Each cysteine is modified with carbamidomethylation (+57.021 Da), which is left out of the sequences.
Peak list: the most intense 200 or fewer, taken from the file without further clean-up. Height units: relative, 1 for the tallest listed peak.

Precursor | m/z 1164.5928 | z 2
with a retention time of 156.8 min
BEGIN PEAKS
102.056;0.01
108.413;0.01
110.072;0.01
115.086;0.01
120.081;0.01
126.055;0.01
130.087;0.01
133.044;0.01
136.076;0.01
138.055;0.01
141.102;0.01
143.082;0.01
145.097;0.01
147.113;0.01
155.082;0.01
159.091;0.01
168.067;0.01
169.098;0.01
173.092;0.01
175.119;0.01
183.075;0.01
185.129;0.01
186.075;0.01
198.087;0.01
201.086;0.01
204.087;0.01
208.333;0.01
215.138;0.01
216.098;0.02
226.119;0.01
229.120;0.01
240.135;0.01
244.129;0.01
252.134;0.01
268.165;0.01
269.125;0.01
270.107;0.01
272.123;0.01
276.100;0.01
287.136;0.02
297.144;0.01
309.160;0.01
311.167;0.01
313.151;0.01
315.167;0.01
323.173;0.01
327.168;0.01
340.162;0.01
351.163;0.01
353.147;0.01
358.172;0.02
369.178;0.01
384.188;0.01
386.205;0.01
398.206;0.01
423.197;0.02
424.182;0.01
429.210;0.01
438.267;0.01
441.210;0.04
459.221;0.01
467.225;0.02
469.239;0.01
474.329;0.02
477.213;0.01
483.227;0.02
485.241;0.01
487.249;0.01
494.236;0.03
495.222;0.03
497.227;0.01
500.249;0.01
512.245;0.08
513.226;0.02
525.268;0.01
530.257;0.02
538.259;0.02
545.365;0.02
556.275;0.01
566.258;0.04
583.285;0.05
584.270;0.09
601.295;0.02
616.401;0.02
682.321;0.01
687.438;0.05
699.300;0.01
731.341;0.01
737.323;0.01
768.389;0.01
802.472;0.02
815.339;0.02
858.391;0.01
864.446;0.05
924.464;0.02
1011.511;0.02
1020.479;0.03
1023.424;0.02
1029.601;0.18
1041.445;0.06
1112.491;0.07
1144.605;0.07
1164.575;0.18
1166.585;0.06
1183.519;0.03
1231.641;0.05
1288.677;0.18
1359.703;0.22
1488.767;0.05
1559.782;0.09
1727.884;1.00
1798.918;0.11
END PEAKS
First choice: NTAATAAPAAEAGSDGGLDAAATLLK
Probability: 0.99
Next best: none in contention
Mods: none; Chemical formula: C97H162N28O38; Share of listed intensity explained: 72%; Bonds covered: 18 of 25; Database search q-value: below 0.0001; From protein: Uncharacterized protein (BN1205_057920, B9QJ77); Location: 1240-1265; Organism: Toxoplasma gondii; Measured neutral mass: 2327.171 Da; Residues the ladder does not order: N1-T2, P8-A9, S14-D15, G16-L18, T23-L25
Annotated peaks: 102.056: imm. E, 115.086: int AA-CO, 130.087: y1-NH3, 141.102: int AP-CO, 143.082: int AA, 145.097: int TA-CO, 147.113: y1, 155.082: int TA-H2O, 169.098: int AP, 173.092: int TA, 183.075: int AE-H2O, 198.087: b2-H2O, 201.086: int AE, 215.138: int TL, 216.098: b2, 226.119: int TAA-H2O, 229.120: int LD, 240.135: int AAP, 244.129: int TAA, 269.125: b3-H2O, 270.107: b3-NH3, 272.123: int AAE, 287.136: b3, 315.167: int AATA, 340.162: b4-H2O, 358.172: b4, 369.178: int PAAE, 441.210: b5-H2O, 459.221: b5, 474.329: y4, 512.245: b6-H2O, 513.226: b6-NH3, 530.257: b6, 545.365: y5, 583.285: b7-H2O, 584.270: b7-NH3, 601.295: b7, 616.401: y6, 687.438: y7, 802.472: y8, 864.446: y19++, 1029.601: y11, 1231.641: y13, 1288.677: y14, 1359.703: y15, 1488.767: y16, 1559.782: y17, 1727.884: y19, 1798.918: y20

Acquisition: Organisms in this study: Homo sapiens and Toxoplasma gondii RH. The sample: strain: RH AP2XII-1 mAID / AP2XI-2 mAID; material: infected human foreskin fibroblast cells; genotype: AP2XII-1 and AP2XI-2 conditional double knockdown (auxin-inducible degron); treatment: indole-3-acetic acid (AP2 depletion); time: 48 h; medium: DMEM with 10% fetal bovine serum. The digesting enzyme was trypsin. Data acquired on Q Exactive HF.